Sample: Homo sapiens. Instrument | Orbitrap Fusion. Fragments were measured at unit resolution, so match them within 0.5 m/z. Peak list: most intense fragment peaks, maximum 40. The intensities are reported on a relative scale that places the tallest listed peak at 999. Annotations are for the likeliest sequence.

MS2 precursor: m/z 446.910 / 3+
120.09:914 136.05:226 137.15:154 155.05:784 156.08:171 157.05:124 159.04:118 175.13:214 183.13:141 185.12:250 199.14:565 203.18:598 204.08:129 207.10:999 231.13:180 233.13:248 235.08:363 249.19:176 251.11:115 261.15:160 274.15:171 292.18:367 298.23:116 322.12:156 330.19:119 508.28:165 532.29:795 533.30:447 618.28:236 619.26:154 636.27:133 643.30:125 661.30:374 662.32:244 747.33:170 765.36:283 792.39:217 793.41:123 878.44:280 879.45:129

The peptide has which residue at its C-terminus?
K = lysine.

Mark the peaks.
y1 +K[Label:13C(6)15N(2)] = 155.05, y2 +H = 292.18, y4 +SE = 508.28, y5 +Q = 636.27, y6 +E = 765.36, y7 +L = 878.44, y2-18 = 274.15, y5-18 = 618.28, y6-18 = 747.33, a2 = 199.14, immonium F = 120.09, y7 isotope = 879.45

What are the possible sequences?
LLSFLEQSEHK[Label:13C(6)15N(2)]
Match confidence: very strong

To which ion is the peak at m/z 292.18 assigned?
The ion y2 gives the peak at m/z 292.18; it corresponds to the last 2 residues (HK), charge 1+.

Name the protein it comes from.
BRCA1-A complex subunit RAP80 (UIMC1, Q96RL1), residues 625 to 635.